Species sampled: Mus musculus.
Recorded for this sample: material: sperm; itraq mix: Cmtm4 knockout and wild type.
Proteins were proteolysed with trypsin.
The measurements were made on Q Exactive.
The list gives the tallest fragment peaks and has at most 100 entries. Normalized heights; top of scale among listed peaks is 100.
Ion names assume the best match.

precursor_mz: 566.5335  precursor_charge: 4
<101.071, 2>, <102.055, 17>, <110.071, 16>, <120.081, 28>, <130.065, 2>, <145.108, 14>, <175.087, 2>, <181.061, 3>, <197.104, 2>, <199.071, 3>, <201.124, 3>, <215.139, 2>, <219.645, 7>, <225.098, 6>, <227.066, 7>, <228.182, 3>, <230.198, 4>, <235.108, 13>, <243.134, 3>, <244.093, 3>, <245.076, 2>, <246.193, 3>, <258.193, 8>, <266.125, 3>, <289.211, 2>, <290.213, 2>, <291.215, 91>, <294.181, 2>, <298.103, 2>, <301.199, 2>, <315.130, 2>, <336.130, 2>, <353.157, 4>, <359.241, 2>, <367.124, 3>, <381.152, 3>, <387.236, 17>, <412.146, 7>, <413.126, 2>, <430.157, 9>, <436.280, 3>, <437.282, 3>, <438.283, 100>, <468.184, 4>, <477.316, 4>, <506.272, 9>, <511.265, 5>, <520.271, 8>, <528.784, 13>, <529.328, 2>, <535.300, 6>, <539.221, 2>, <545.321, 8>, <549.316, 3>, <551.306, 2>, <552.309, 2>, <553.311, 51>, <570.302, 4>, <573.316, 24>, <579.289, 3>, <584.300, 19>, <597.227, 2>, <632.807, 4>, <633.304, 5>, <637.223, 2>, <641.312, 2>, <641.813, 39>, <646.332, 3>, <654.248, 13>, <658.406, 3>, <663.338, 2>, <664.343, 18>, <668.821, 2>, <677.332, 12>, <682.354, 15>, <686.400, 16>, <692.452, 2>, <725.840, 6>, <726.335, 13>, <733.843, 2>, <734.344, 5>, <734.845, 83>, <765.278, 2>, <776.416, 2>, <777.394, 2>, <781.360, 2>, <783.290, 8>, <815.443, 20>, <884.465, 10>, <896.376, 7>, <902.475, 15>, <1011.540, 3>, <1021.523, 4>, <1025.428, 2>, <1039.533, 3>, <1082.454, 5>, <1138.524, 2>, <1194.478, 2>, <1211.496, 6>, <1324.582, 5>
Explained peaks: 438.283 -> y(2), 291.215 -> y(1), 734.845 -> b(11)^2+, 553.311 -> y(3), 641.813 -> b(9)^2+, 120.081 -> immonium F, 573.316 -> b(3), 815.443 -> b(5), 584.300 -> b(8)^2+, 664.343 -> y(4)-18, 387.236 -> b(2), 102.055 -> immonium E, 686.400 -> b(4), 110.071 -> immonium H, 682.354 -> y(4), 902.475 -> b(6), 145.108 -> whole tag, 726.335 -> b(11)-17^2+, 677.332 -> b(10)^2+, 884.465 -> b(6)-18, 430.157 -> int(QDAD), 258.193 -> b(1), 545.321 -> a(3), 520.271 -> b(7)^2+, 219.645 -> y(2)^2+, 227.066 -> int(ED-18), 535.300 -> y(3)-18, 225.098 -> int(SH), 725.840 -> b(11)-18^2+, 633.304 -> b(9)-17^2+, 511.265 -> b(7)-18^2+, 230.198 -> a(1), 468.184 -> int(SHQD), 1021.523 -> b(7)-18, 632.807 -> b(9)-18^2+, 353.157 -> int(SHQ), 266.125 -> int(HQ), 658.406 -> a(4), 1011.540 -> a(7), 381.152 -> int(HQD), 244.093 -> int(QD), 1039.533 -> b(7), 243.134 -> int(LE), 197.104 -> int(SH-28), 215.139 -> int(LE-28), 245.076 -> int(ED), 359.241 -> a(2), 315.130 -> int(QDA), 101.071 -> immonium Q, 668.821 -> b(10)-17^2+
Proposed peptides:
- [+144.1021]-IEWLESHQDADIEDFK[+144.1021] | 0.99
PTMs: an iTRAQ 4-plex tag on the N-terminus and an iTRAQ 4-plex tag on K16
Chemical formula: C96[13C]6H151N23[15N]2O33
Precursor error: +0.0 ppm
Bonds covered: 15 of 15
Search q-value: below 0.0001
Source protein: Endoplasmic reticulum chaperone BiP (Hspa5, P20029)
Protein's organism: Mus musculus
Measured neutral mass: 2262.105 Da
Order not shown by the fragments: none